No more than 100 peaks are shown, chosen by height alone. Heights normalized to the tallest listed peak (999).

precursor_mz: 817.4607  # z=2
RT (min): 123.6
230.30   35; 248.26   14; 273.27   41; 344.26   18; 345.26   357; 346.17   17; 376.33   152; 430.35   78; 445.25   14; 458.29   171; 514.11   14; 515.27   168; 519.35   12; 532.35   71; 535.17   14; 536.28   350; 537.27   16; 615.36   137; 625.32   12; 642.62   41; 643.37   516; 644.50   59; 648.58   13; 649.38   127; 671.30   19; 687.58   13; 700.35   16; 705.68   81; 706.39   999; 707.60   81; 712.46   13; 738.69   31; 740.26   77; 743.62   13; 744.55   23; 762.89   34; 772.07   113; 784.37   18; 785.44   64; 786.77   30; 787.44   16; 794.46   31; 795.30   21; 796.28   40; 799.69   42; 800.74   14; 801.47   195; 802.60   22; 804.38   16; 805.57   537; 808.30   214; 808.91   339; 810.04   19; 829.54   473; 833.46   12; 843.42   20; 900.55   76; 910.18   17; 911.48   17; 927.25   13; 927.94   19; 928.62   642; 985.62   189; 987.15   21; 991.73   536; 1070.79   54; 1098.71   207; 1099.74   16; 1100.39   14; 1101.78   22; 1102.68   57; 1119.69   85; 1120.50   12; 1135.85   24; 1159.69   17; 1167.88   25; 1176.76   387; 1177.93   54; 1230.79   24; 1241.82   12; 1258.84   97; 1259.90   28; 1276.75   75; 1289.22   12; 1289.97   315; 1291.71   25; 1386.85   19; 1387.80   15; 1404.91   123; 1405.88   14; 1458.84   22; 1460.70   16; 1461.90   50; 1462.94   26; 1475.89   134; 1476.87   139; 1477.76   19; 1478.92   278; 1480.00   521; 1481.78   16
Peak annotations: 376.33 [y1 +K(tmt)], 536.28 [y2 +C(cam)], 649.38 [y3 +L], 706.39 [y4 +G], 805.57 [y5 +V], 991.73 [y6 +W], 1119.69 [y7 +Q], 1176.76 [y8 +G], 1289.97 [y9 +L], 345.26 [b1 +(tmt)-D], 458.29 [b2 +L], 515.27 [b3 +G], 643.37 [b4 +Q], 829.54 [b5 +W], 928.62 [b6 +V], 985.62 [b7 +G], 1098.71 [b8 +L], 1258.84 [b9 +C(cam)], 1101.78 [y7-18], 1102.68 [y7-17], 430.35 [a2], 615.36 [a4], 801.47 [a5], 900.55 [a6], 1070.79 [a8], 1230.79 [a9], 808.91 [prec-18(2+)], 537.27 [y2 isotope], 644.50 [b4 isotope], 1099.74 [b8 isotope], 1120.50 [y7 isotope], 1177.93 [y8 isotope], 1259.90 [b9 isotope]
Best match: (tmt)-DLGQWVGLC(cam)K(tmt)
Estimated confidence: 0.99
PTMs: a TMT 6/10/11-plex tag on the N-terminus, carbamidomethylation on C9 and a TMT 6/10/11-plex tag on K10
Chemical formula: C68[13C]8H122N16[15N]2O19S
Precursor error: +0.3 ppm
Bonds covered: 9 of 9
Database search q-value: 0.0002
Protein match: 40S ribosomal protein S12 (PAPYR_5805, A0ABQ8UL29)
Position in protein: 341-350
Taxon: Paratrimastix pyriformis
Stretches of unproven order: none

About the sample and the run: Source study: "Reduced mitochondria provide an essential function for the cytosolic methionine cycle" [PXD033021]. The sample was sourced from Paratrimastix pyriformis. The sample: material: cells; tmt channels: differential centrifugation subcellular fractions (LOPIT). Protein digestion was performed with trypsin. Acquired on Orbitrap Fusion with CID. Fragment masses are of low resolution, good to about 0.5 m/z.